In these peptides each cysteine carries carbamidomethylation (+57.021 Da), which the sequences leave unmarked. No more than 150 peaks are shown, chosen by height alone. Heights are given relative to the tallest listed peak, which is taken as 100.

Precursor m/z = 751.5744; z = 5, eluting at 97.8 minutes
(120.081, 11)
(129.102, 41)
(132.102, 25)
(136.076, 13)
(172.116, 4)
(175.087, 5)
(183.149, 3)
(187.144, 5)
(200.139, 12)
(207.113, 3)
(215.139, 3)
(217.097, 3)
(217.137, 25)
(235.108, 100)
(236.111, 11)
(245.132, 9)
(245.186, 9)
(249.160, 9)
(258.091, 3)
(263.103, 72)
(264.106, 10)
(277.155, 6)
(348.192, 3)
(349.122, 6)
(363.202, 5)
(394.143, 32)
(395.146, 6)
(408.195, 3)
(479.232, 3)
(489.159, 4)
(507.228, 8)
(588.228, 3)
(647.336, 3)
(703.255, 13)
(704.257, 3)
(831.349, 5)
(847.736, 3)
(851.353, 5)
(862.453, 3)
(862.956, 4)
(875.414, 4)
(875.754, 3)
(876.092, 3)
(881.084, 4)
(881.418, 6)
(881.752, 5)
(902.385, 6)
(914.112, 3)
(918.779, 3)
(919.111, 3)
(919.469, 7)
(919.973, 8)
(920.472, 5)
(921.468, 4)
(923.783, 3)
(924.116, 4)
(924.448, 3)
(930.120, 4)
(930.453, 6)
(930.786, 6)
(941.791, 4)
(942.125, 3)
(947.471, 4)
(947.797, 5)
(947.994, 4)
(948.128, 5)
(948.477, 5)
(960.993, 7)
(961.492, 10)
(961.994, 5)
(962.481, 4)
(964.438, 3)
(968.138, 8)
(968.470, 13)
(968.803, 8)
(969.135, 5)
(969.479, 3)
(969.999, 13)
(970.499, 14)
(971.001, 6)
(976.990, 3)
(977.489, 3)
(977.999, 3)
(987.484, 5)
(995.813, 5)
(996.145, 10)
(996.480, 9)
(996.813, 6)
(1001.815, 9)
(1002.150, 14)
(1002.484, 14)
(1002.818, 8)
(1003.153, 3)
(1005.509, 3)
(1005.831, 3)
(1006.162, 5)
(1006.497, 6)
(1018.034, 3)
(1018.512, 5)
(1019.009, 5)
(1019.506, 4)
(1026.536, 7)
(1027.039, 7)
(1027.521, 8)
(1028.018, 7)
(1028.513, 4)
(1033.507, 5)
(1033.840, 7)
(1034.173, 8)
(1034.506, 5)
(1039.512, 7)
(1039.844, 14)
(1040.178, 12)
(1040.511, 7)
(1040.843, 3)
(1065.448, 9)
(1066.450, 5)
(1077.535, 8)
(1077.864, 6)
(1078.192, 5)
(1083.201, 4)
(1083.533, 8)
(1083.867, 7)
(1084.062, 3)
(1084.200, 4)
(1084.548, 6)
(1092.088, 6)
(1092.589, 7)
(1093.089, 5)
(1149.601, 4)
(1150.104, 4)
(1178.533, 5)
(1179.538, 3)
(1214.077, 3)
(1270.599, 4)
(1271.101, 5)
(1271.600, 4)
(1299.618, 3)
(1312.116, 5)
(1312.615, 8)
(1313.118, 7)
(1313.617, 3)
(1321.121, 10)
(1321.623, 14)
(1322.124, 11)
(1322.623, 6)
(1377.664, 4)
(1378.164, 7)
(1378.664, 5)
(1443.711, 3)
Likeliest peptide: DFMLYAKPCCAVDPIENEEDRKKAVSNINTLL [90%]
PTMs: only the fixed ones; Formula: C162H261N43O53S3; Calculated monoisotopic mass: 3752.8212 Da; Error: +3.8 ppm; Explained intensity: 35%; Backbone bonds with an ion: 9 of 31; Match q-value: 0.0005; Residues the ladder does not order: D1-F2, Y5-K7, C9-V12, P14-T30
What each peak is: 120.081 imm. F, 132.102 y1, 136.076 imm. Y, 235.108 a2, 236.111 a2 isotope, 245.186 y2, 263.103 b2, 264.106 b2 isotope, 348.192 LYA internal, 363.202 YAK internal, 394.143 b3, 395.146 b3 isotope, 408.195 MLY internal, 479.232 a4, 489.159 PCCA internal, 507.228 b4, 588.228 PCCAV internal, 703.255 PCCAVD internal, 704.257 PCCAVD internal isotope, 930.120 y24 3+, 930.453 y24 3+ isotope, 930.786 y24 3+ 2nd isotope, 962.481 y25 3+, 1083.201 y28 3+, 1083.533 y28 3+ isotope, 1083.867 y28 3+ 2nd isotope, 1084.200 y28 3+ 3rd isotope, 1092.088 y19 2+, 1092.589 y19 2+ isotope, 1093.089 y19 2+ 2nd isotope, 1149.601 y20 2+, 1150.104 y20 2+ isotope

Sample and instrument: Digestion: Asp-N. Instrument: Orbitrap Exploris 480 (fragmentation by HCD).